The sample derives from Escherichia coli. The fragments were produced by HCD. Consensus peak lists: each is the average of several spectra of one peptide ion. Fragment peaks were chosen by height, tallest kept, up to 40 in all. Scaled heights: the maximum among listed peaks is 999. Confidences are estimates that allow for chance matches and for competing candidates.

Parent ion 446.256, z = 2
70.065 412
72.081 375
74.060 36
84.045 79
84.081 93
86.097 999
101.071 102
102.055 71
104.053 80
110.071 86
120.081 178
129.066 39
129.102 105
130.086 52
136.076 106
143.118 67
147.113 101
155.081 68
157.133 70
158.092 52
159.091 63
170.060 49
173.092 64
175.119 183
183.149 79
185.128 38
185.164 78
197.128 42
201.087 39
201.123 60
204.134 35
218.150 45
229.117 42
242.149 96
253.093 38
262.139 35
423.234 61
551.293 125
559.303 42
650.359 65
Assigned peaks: 72.081 [imm. V] | 74.060 [imm. T] | 84.045 [imm. Q-NH3] | 86.097 [imm. L/I] | 101.071 [a2] | 120.081 [imm. F] | 129.066 [b2] | 157.133 [int. AL-CO] | 158.092 [y1-NH3] | 175.119 [y1] | 185.128 [int. AL] | 242.149 [b3] | 423.234 [y3] | 551.293 [y4] | 650.359 [y5]
Candidate sequences:
#1 GALVQFTR (confidence 99%)
Modifications: none
Chemical formula: C40H66N12O11
Monoisotopic mass: 890.4974 Da
Backbone bonds with an ion: 5 of 7
Order not shown by the fragments: G1-A2, F6-T7